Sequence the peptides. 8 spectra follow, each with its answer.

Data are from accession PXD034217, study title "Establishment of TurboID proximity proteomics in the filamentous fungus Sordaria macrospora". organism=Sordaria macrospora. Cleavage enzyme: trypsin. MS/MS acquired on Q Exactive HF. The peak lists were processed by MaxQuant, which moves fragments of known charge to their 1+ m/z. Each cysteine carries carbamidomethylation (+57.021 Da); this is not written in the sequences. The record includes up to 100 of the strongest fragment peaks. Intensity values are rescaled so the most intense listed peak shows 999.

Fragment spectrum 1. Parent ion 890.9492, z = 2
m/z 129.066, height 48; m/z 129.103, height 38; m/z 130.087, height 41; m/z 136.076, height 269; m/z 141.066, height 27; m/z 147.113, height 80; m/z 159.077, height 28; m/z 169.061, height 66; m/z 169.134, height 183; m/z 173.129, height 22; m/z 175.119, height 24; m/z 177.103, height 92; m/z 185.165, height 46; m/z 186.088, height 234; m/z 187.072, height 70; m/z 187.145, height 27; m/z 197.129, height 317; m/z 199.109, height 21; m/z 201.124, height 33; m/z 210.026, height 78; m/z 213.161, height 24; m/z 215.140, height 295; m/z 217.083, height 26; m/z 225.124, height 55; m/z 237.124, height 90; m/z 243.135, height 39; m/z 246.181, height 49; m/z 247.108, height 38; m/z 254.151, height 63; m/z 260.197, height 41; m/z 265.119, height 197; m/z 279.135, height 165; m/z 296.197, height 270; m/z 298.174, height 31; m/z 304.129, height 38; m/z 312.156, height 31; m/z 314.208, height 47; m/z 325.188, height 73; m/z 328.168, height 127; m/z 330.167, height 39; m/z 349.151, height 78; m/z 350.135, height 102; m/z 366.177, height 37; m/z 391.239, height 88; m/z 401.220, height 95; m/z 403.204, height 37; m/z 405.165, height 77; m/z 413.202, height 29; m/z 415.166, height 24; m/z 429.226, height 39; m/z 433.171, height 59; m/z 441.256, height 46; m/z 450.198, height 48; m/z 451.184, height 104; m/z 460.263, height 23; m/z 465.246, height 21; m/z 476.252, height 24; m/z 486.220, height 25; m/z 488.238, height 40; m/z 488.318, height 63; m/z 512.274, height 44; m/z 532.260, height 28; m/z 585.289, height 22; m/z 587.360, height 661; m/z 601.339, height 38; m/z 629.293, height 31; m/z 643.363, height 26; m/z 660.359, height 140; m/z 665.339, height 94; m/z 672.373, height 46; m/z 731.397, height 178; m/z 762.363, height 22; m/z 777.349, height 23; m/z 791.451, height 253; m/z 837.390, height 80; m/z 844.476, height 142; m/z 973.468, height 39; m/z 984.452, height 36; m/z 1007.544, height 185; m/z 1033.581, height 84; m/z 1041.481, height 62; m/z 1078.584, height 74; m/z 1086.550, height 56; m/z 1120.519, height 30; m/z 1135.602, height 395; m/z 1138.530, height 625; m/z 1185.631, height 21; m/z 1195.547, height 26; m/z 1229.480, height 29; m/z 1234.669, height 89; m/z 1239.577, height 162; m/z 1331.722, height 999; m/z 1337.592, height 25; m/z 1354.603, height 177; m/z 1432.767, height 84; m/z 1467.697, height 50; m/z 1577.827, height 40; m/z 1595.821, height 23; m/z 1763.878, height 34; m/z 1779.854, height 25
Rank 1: LTVIDTPGFGDYVNNR - secure, 99%
Labelled peaks:
1138.53 → y10
197.13 → b2-H2O
215.14 → b2
296.20 → b3-H2O
136.08 → immonium Y
1354.60 → y12
1239.58 → y11
665.34 → y5
837.39 → y7
1041.48 → y9
1467.70 → y13
314.21 → b3
330.17 → int IDT
403.20 → y3
984.45 → y8
312.16 → int IDT-H2O
1120.52 → y10-H2O
187.15 → a2
643.36 → b6
1337.59 → y12-NH3
175.12 → y1
762.36 → y6-H2O

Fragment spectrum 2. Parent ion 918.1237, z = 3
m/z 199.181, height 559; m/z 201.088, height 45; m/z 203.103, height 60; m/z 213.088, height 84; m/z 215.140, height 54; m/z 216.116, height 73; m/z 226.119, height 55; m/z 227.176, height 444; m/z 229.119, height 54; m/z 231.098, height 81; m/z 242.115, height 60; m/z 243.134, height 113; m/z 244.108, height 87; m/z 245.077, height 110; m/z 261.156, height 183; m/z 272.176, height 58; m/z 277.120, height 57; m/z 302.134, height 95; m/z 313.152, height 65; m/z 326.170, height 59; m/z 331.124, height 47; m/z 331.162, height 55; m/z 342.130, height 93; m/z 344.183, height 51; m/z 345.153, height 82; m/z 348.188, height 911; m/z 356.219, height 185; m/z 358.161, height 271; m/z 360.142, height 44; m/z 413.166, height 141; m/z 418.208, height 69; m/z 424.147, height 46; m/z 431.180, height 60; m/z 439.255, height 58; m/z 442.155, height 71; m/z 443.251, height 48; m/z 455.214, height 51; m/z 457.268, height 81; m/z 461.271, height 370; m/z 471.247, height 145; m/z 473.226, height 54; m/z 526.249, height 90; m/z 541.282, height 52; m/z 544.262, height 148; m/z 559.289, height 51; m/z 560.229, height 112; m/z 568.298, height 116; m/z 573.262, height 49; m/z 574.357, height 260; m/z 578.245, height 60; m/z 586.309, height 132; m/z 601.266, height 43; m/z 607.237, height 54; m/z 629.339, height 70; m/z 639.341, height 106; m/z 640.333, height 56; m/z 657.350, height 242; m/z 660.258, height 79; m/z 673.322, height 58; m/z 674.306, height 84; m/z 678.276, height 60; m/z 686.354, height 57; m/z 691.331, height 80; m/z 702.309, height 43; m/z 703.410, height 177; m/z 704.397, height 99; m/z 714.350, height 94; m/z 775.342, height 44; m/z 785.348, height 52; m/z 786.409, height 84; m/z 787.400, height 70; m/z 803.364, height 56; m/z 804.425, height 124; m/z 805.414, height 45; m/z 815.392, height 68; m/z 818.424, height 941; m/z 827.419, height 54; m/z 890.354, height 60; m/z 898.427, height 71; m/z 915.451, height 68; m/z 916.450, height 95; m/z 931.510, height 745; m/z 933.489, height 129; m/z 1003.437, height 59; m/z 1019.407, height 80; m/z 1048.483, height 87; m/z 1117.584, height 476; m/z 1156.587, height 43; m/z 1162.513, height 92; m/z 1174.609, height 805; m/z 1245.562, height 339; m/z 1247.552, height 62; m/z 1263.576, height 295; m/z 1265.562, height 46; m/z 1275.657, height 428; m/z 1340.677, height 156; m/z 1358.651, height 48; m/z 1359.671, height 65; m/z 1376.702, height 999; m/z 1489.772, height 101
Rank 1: LLETEAFEDNTITTGWLDELISNK - secure, 99%
Labelled peaks:
1376.70 → y12
818.42 → y7
348.19 → y3
1174.61 → y10
931.51 → y8
199.18 → a2
1117.58 → y9
227.18 → b2
1275.66 → y11
461.27 → y4
1245.56 → b11-H2O
1263.58 → b11
358.16 → int LDE
574.36 → y5
657.35 → b6
356.22 → b3
261.16 → y2
703.41 → y6
471.25 → int LDEL
586.31 → b5
804.43 → b7
568.30 → b5-H2O
243.13 → int LE
245.08 → int ED
639.34 → b6-H2O
1489.77 → y13
302.13 → int TEA
342.13 → int ETE-H2O
1162.51 → b10
244.11 → int GW
1048.48 → b9
213.09 → int ET-H2O
786.41 → b7-H2O
345.15 → int TGW
231.10 → int ET
457.27 → b4
787.40 → y14-NH3²⁺
915.45 → b8-H2O
1359.67 → y12-NH3
203.10 → int TT
431.18 → int ETEA
326.17 → int LET-H2O
439.26 → b4-H2O
277.12 → int FE
331.16 → y3-NH3
215.14 → int TI
229.12 → int LD
473.23 → int LETE
344.18 → int LET
559.29 → y9²⁺
443.25 → int ELIS
1358.65 → b12-H2O
331.12 → int DNT
201.09 → int EA
360.14 → int ETE
1156.59 → y10-H2O

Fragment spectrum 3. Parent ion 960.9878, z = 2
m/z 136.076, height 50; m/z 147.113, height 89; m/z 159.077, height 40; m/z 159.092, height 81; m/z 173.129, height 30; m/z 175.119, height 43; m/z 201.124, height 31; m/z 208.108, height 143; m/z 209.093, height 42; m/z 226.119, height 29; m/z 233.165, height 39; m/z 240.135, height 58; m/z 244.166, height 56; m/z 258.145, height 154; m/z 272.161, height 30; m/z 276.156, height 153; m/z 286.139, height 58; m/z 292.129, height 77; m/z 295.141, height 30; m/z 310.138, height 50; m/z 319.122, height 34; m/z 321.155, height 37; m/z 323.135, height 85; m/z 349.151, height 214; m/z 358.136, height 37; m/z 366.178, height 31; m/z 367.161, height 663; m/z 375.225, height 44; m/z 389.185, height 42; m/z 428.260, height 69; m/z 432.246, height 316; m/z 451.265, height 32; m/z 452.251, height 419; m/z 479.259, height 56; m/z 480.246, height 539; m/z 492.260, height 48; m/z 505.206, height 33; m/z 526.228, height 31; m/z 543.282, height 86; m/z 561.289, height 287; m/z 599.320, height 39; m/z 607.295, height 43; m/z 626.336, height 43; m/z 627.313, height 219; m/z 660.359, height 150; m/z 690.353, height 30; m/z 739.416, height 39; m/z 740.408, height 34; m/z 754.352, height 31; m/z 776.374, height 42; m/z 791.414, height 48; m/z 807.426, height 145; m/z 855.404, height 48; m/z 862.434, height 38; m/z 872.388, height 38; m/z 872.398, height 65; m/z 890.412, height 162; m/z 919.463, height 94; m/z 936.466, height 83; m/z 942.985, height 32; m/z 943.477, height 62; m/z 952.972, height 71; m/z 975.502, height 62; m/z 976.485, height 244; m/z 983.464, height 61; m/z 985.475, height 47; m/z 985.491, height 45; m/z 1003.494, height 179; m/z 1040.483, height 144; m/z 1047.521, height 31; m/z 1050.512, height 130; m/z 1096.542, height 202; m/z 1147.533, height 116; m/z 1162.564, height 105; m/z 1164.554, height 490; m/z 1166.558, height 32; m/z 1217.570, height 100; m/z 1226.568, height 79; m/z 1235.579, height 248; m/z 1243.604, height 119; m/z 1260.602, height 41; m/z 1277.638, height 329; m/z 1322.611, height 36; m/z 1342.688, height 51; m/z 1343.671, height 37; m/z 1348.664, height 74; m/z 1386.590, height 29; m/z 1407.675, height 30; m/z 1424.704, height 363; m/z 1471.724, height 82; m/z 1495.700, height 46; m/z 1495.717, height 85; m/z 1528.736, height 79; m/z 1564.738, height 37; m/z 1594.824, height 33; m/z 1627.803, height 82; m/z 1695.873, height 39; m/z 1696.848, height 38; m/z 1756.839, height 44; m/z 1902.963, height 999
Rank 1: QPTGLFINNEFVEGVEK - secure, 99%
Labelled peaks:
367.16 → b4-NH3
480.25 → b5-NH3
1164.55 → y10
1424.70 → y12
1277.64 → y11
432.25 → y4
561.29 → y5
627.31 → b6-NH3
1096.54 → b10-H2O
258.15 → y2-H2O
276.16 → y2
660.36 → y6
807.43 → y7
208.11 → b2-H2O
1050.51 → y9
1243.60 → b11-H2O
1147.53 → y10-NH3
147.11 → y1
543.28 → y5-H2O
936.47 → y8
1471.72 → b13-H2O
1627.80 → b15-H2O
1528.74 → b14-H2O
286.14 → int VEG
479.26 → b5-H2O
1342.69 → b12-H2O
310.14 → b3-NH3
375.23 → y3
626.34 → b6-H2O
209.09 → b2-NH3
1260.60 → y11-NH3
159.08 → int TG
739.42 → b7-H2O
1695.87 → y15
358.14 → int NNE
1343.67 → b12-NH3
505.21 → int NNEF
1594.82 → y14
366.18 → b4-H2O
1407.68 → y12-NH3
272.16 → int TGL
226.12 → b2

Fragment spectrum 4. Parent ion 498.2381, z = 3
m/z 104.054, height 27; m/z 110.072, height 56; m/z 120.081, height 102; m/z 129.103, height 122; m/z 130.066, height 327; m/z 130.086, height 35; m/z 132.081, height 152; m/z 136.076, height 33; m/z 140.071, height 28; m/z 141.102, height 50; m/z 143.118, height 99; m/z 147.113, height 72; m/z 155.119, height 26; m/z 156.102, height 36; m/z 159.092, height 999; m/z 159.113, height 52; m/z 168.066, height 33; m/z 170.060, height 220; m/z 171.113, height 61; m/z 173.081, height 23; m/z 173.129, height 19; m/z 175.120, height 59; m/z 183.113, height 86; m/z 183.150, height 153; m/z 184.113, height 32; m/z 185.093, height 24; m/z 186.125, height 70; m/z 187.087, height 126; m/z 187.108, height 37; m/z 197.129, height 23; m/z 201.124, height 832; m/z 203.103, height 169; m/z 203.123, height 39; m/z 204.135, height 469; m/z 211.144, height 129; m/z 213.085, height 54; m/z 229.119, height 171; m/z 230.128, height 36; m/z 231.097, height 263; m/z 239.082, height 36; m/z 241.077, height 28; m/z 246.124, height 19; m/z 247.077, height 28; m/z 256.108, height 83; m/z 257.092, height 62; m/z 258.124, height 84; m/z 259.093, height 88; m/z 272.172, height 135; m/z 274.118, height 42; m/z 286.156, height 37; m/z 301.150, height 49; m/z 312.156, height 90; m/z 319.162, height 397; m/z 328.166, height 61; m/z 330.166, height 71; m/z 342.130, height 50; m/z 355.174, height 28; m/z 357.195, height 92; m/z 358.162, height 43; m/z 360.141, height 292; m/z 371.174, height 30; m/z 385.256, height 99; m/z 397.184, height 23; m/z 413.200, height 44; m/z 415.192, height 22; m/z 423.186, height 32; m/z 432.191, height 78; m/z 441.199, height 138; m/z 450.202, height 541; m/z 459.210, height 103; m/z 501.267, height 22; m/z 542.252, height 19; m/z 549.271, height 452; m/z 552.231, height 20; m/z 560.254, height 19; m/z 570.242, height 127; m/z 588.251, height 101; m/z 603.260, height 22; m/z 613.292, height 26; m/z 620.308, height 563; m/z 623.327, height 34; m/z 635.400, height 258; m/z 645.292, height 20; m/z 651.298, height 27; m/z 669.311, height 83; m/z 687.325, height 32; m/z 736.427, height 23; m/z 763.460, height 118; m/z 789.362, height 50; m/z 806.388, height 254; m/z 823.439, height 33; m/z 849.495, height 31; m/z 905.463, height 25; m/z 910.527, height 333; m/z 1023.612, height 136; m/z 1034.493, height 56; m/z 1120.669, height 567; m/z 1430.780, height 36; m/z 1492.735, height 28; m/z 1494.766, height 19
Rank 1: DLTEEVWAVMDGK - secure, 99%
Labelled peaks:
159.09 → immonium W
201.12 → a2
620.31 → y6
450.20 → y4
204.14 → y2
549.27 → y5
319.16 → y3
360.14 → int TEE
231.10 → int TE
806.39 → y7
229.12 → b2
203.10 → int TE-CO
441.20 → b4-H2O
570.24 → b5-H2O
129.10 → y1-H2O
459.21 → b4
588.25 → b5
143.12 → int AV-CO
357.20 → int VWA
312.16 → b3-H2O
259.09 → int EE
258.12 → int WA
669.31 → b6-H2O
432.19 → y4-H2O
147.11 → y1
330.17 → b3
186.13 → y2-H2O
171.11 → int AV
1034.49 → y9
213.09 → int TE-H2O
342.13 → int TEE-H2O
789.36 → y7-NH3
301.15 → y3-H2O
358.16 → int EEV
187.11 → y2-NH3
286.16 → int VW
230.13 → int WA-CO
130.09 → y1-NH3
687.33 → b6
247.08 → int MD
104.05 → immonium M
905.46 → y8
560.25 → a5

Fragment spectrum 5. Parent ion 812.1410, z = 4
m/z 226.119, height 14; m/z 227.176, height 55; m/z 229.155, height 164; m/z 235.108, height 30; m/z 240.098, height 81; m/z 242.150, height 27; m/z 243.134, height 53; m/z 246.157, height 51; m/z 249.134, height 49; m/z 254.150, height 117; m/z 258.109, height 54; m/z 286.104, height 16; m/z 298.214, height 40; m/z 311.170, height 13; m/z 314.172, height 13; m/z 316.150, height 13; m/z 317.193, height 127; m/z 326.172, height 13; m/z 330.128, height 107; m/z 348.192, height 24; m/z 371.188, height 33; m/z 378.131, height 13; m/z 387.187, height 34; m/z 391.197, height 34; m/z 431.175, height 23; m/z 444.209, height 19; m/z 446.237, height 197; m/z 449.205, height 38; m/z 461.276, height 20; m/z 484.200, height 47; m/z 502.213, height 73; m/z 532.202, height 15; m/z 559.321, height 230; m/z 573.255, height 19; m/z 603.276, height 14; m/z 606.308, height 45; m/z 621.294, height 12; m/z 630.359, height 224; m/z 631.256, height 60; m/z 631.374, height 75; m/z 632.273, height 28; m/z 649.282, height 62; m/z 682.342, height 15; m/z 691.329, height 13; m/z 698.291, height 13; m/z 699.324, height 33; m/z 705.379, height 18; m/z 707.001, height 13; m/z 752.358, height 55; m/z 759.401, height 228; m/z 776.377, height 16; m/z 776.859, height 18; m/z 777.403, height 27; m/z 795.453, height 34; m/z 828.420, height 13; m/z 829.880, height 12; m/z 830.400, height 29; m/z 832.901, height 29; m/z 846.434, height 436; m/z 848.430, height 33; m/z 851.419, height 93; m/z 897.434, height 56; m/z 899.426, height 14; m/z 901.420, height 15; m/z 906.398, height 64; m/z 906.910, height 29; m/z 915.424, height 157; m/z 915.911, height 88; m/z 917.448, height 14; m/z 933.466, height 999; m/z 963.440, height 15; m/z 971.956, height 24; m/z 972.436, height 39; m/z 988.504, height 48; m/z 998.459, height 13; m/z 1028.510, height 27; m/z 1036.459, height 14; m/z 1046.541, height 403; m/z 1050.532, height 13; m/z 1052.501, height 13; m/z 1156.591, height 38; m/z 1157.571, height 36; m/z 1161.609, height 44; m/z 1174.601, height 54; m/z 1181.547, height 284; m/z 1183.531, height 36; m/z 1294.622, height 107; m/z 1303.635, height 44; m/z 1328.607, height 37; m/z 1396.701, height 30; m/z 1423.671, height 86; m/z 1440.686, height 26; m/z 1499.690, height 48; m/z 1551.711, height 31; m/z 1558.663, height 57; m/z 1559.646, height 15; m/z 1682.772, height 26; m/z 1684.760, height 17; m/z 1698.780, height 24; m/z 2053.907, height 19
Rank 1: ATVDDFPLCIHMVSNELEQLSSEALEAAR - secure, 99%
Labelled peaks:
933.47 → y9
846.43 → y8
1046.54 → y10
559.32 → y5
759.40 → y7
630.36 → y6
446.24 → y4
915.42 → b16²⁺
317.19 → y3
254.15 → b3-H2O
330.13 → int VDD
240.10 → int EQ-H2O
502.21 → b5
906.40 → b16-H2O²⁺
649.28 → b6
752.36 → int PLCIHM
1174.60 → y11
258.11 → int EQ
243.13 → int EL
246.16 → y2
1499.69 → b13
484.20 → b5-H2O
1303.64 → y12
1156.59 → y11-H2O
1157.57 → y11-NH3
387.19 → b4
830.40 → y15²⁺
906.91 → b16-NH3²⁺
242.15 → int QL
1682.77 → b15-H2O
971.96 → b17²⁺
431.18 → int TVDD
2053.91 → b18-H2O
444.21 → int SNEL
963.44 → b17-NH3²⁺
1036.46 → b18²⁺
314.17 → int EAL
316.15 → int TVD
378.13 → int DDF
828.42 → y8-H2O

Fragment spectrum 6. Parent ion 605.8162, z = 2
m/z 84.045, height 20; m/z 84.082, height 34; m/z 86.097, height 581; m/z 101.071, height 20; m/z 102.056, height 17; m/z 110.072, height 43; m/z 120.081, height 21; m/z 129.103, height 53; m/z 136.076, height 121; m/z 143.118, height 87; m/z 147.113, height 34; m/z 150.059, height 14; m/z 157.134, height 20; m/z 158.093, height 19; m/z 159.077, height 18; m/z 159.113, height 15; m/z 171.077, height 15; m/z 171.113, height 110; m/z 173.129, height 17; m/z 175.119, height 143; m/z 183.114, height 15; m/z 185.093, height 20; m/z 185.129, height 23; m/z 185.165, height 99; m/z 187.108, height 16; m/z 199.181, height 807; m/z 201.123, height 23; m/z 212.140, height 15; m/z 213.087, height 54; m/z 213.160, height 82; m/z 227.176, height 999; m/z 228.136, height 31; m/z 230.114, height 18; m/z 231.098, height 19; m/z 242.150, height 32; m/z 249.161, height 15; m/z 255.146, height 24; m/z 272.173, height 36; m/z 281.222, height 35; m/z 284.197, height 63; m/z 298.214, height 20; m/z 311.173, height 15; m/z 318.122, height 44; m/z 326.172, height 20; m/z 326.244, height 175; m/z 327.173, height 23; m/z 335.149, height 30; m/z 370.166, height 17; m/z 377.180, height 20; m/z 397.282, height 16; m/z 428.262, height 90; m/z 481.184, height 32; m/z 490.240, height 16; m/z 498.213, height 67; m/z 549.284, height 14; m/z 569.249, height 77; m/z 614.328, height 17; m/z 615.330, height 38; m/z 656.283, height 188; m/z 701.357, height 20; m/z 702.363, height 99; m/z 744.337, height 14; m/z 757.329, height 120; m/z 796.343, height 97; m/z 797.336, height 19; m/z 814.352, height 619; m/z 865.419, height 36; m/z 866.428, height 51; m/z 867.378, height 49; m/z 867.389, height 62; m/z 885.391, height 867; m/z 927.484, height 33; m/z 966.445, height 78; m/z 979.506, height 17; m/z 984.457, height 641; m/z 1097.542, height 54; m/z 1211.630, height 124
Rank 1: ILVAGTSAYCR - secure, 99%
Labelled peaks:
227.18 → b2
885.39 → y8
199.18 → a2
984.46 → y9
814.35 → y7
86.10 → immonium L/I
656.28 → y5
326.24 → b3
175.12 → y1
136.08 → immonium Y
757.33 → y6
171.11 → int VA
185.17 → int LV-CO
796.34 → y7-H2O
143.12 → int VA-CO
213.16 → int LV
966.45 → y9-H2O
569.25 → y4
498.21 → y3
284.20 → int LVA
1097.54 → y10
867.38 → y8-H2O
318.12 → y2-NH3
481.18 → y3-NH3
228.14 → int VAG
335.15 → y2
158.09 → y1-NH3
159.08 → int GT
230.11 → int AGT
370.17 → y6-H2O²⁺
397.28 → b4

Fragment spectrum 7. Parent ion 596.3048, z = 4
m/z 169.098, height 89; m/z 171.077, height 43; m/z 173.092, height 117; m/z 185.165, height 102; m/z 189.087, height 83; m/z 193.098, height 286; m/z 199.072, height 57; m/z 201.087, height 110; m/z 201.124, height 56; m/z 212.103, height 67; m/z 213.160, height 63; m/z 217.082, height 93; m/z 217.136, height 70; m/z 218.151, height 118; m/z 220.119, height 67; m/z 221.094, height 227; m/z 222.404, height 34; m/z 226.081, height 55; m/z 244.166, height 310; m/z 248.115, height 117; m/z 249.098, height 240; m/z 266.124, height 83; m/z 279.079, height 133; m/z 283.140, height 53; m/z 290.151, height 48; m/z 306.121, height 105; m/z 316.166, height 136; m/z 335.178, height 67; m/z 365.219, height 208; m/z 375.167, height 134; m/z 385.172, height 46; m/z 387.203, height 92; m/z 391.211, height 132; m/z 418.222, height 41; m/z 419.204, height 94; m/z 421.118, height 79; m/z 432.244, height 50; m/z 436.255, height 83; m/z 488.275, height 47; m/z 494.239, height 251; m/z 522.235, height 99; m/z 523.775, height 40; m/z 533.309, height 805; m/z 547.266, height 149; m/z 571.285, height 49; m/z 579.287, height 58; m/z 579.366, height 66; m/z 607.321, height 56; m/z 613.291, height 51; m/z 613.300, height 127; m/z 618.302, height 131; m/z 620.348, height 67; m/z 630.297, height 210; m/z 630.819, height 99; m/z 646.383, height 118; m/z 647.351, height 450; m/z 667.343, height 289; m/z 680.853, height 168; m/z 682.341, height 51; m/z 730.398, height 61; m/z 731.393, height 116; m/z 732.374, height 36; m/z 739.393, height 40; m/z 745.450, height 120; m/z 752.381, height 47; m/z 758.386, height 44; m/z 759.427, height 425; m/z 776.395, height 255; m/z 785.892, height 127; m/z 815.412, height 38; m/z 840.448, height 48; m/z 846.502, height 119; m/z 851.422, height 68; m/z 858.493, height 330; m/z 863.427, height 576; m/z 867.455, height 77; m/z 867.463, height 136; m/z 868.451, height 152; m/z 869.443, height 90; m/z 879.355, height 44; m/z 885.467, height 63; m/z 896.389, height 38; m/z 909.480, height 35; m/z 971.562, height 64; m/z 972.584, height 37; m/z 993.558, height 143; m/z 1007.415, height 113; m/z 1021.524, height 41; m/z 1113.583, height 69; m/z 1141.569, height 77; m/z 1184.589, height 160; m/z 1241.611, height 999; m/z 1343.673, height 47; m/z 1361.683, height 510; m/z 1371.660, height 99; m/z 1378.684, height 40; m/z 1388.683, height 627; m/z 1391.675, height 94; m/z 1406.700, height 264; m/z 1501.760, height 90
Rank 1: QHGIQALHPGYGFLSENPAFAK - secure, 99%
Labelled peaks:
1241.61 → b12-H2O
533.31 → y5
1388.68 → b13-H2O
863.43 → y8
647.35 → y6
193.10 → int GY-CO
1406.70 → b13
776.40 → y7
249.10 → b2-NH3
221.09 → int GY
365.22 → y3
1184.59 → b11-H2O
868.45 → b8-NH3
547.27 → b5-NH3
316.17 → int PAF
375.17 → int PGYG
618.30 → b6-NH3
218.15 → y2
248.12 → b2-H2O
731.39 → b7-NH3
306.12 → b3-NH3
522.24 → int PGYGF
419.20 → b4-NH3
217.08 → int SE
387.20 → int PAFA
1501.76 → b14-H2O
169.10 → int PA
266.12 → b2
436.26 → y4
189.09 → int SE-CO
867.46 → b8-H2O
212.10 → int NP
885.47 → b8
730.40 → b7-H2O
579.29 → b16³⁺
199.07 → int SE-H2O
201.12 → y2-NH3
283.14 → int NPA
290.15 → int AFA
1343.67 → y12
758.39 → y7-H2O
1021.52 → b10-H2O
418.22 → b4-H2O

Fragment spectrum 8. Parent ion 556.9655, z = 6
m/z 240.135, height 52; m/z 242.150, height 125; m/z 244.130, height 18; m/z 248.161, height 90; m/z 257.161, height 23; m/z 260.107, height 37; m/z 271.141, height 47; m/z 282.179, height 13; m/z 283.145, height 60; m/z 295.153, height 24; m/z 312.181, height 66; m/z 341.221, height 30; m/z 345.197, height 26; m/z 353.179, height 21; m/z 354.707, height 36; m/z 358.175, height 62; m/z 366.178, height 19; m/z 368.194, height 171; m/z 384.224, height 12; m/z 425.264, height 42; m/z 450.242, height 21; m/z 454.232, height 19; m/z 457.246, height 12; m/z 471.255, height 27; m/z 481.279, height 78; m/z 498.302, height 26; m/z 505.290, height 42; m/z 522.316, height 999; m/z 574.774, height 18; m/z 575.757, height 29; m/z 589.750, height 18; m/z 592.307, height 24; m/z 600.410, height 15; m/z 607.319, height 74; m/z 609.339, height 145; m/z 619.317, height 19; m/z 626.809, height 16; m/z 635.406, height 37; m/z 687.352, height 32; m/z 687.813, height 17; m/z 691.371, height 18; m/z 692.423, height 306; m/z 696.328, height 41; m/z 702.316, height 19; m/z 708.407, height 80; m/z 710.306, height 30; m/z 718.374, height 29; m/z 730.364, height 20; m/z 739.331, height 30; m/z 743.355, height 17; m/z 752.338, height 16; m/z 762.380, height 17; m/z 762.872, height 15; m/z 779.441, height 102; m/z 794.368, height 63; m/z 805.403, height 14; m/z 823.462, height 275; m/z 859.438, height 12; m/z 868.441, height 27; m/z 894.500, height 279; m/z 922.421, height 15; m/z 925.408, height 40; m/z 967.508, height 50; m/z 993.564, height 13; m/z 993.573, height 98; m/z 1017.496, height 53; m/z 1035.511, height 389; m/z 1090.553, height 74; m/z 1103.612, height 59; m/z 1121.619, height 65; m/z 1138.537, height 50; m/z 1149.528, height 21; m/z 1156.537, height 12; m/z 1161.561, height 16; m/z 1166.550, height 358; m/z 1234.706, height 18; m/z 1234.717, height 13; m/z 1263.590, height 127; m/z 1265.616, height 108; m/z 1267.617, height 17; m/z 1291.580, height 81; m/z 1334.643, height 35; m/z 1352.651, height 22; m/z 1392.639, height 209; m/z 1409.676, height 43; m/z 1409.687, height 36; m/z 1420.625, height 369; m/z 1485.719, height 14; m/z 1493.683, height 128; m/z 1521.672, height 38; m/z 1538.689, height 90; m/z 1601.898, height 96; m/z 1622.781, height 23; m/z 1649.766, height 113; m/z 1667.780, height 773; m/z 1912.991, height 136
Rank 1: LQVEHPTTEMVSGVNLPAAQLQVAMGIPLHR - secure, 99%
Labelled peaks:
522.32 → y4
1035.51 → b9
1166.55 → b10
692.42 → y6
894.50 → y8
823.46 → y7
1392.64 → b13-NH3
368.19 → int PAAQ
609.34 → y11-NH3²⁺
242.15 → b2
1265.62 → b11
1601.90 → y15
481.28 → int PAAQL
607.32 → b5
312.18 → y2
1121.62 → y10
358.18 → int SGVN
1017.50 → b9-H2O
240.14 → int PAA
271.14 → int GVN
1409.68 → b13
505.29 → y4-NH3
425.26 → y3
696.33 → b13-H2O²⁺
635.41 → y5
260.11 → int AMG
1334.64 → b12-H2O
687.35 → b6-NH3
341.22 → b3
868.44 → b16²⁺
295.15 → y2-NH3
1622.78 → b15
1352.65 → b12
1149.53 → b10-NH3
366.18 → int VEH
244.13 → int VSG
574.77 → b10-H2O²⁺
1234.71 → y11
993.56 → y9
282.18 → int LPA
859.44 → b16-H2O²⁺
384.22 → int GVNL